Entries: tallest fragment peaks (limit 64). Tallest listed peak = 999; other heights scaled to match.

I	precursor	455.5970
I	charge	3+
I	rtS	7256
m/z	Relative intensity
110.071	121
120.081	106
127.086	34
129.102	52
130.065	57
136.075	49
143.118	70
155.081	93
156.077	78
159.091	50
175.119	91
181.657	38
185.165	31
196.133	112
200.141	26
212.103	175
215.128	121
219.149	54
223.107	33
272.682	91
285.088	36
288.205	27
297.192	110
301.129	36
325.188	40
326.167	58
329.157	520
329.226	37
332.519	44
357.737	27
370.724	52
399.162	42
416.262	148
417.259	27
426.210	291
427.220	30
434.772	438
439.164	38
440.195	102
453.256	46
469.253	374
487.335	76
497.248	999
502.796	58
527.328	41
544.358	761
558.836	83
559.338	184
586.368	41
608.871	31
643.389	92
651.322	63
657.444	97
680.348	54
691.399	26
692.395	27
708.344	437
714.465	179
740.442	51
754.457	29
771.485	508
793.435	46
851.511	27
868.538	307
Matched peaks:
y4: 487.34
y5 +G: 544.36
y5²⁺: 272.68
y6 +I: 657.44
y6²⁺: 329.23
y7 +G: 714.47
y7²⁺: 357.74
y8 +G: 771.49
y9 +P: 868.54
y9²⁺: 434.77
b3 +RGD: 329.16
b4 +P: 426.21
b5 +A: 497.25
b7 +PG: 651.32
b7²⁺: 326.17
b8 +G: 708.34
y1-H2O: 129.10
y3-NH3²⁺: 200.14
y5-NH3: 527.33
y8-NH3: 754.46
y9-NH3: 851.51
b3-H2O²⁺: 156.08
a5: 469.25
a8: 680.35
internal PG-CO: 127.09
internal PG: 155.08
internal PGG: 212.10
internal PGGI: 325.19
Proposed sequence: RGDPAPGGIGAIRK
Confidence: secure
Alternative assignments: -
Modified residues: none; Elemental formula: C58H101N21O17; Calculated mass: 1363.7684 Da; Explained intensity: 72%; Bonds covered: 8 of 13; Protein: Conserved protein (Rv1919c, O53961); Protein positions: 47-60; Taxon: Mycobacterium tuberculosis; Observed mass: 1363.769 Da; Stretches of unproven order: R1-D3, A11-K14

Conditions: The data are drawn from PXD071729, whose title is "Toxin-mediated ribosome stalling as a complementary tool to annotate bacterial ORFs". The sample was sourced from Mycobacterium tuberculosis H37Rv. Peptides were produced with trypsin as the protease. Spectra were acquired on Orbitrap Eclipse.